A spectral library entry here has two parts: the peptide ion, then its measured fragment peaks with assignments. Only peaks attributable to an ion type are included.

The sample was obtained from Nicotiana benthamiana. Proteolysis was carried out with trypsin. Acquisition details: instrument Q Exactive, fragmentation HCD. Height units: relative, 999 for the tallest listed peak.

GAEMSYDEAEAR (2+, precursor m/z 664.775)
175.119: 243 (y1), 191.085: 146 (int. MS-CO), 219.079: 77 (int. MS), 230.113: 114 (a3)
246.155: 148 (y2), 258.108: 413 (b3), 446.234: 75 (y4), 575.276: 189 (y5)
690.301: 340 (y6), 853.368: 517 (y7), 940.401: 999 (y8), 1071.440: 426 (y9)
Probability: 0.99

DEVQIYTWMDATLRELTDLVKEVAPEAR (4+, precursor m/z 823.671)
214.154: 114 (int. QI-CO), 217.081: 388 (a2), 228.134: 341 (int. VQ), 242.150: 101 (int. QI)
245.076: 999 (b2), 246.155: 294 (y2), 344.144: 348 (b3), 450.249: 176 (y8^2)
472.255: 111 (y4), 543.287: 224 (y5), 556.326: 117 (y10^2), 585.288: 126 (b5)
642.359: 276 (y6), 771.397: 491 (y7), 815.091: 193 (y21^3), 848.774: 262 (y22^3)
899.494: 381 (y8), 903.127: 678 (y23^3), 983.513: 157 (y25^3), 998.559: 96 (y9)
1006.058: 99 (y18^2), 1016.530: 91 (y26^3), 1063.571: 157 (y19^2), 1129.092: 220 (y20^2)
1222.143: 114 (y21^2), 1222.641: 207 (y21^2 isotope), 1272.656: 136 (y22^2), 1354.189: 193 (y23^2)
Probability: 0.99

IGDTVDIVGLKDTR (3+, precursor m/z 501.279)
157.097: 154 (int. VG), 171.112: 215 (b2), 173.128: 198 (int. TV-CO), 175.119: 232 (y1)
201.123: 159 (int. TV), 274.102: 209 (int. GDT), 276.166: 999 (y2), 286.139: 213 (b3)
431.176: 112 (int. DTVD), 508.789: 150 (y9^2), 519.289: 122 (y4), 689.392: 860 (y6)
694.871: 356 (y13^2), 788.459: 728 (y7), 901.543: 249 (y8), 1016.570: 625 (y9)
Probability: 0.99

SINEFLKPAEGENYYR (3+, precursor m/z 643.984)
173.128: 865 (a2), 175.119: 52 (y1), 201.123: 161 (b2), 216.097: 62 (int. NE-CO)
226.081: 51 (int. NE-H2O), 242.186: 82 (int. LK), 244.092: 211 (int. NE), 277.117: 39 (int. EF)
315.165: 39 (b3), 391.160: 298 (int. NEF), 504.244: 49 (int. INEF), 549.746: 102 (y9^2)
613.792: 140 (y10^2), 615.287: 108 (y4), 743.868: 82 (y12^2), 801.349: 177 (y6)
808.389: 52 (y13^2), 856.899: 56 (y14-NH3^2), 865.410: 209 (y14^2), 1001.427: 78 (y8)
1081.460: 39 (y9-NH3), 1098.482: 999 (y9), 1226.577: 112 (y10), 1339.653: 45 (y11)
Probability: 0.99